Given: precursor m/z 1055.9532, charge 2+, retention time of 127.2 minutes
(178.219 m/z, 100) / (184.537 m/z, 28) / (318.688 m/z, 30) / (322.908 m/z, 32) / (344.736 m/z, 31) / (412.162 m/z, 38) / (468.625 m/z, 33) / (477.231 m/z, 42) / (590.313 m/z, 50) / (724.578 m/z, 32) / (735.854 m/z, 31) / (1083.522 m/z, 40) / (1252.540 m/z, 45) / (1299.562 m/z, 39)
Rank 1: EGGWDSVQDWM[+15.9949]DVLSGGEK, tentative
Neutral mass: 2109.892 Da
Labelled peaks: b4-18 at 412.162 | y5 at 477.231 | y6 at 590.313 | y11 at 1252.540

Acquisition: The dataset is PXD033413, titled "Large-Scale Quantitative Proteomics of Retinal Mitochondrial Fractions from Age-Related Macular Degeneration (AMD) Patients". Taxon: Homo sapiens. The sample: material: retinal pigment epithelium, organelle-enriched fraction; clinical group: no AMD (Minnesota Grading System stage 1). The protease used was trypsin. The instrument was Orbitrap Fusion Lumos.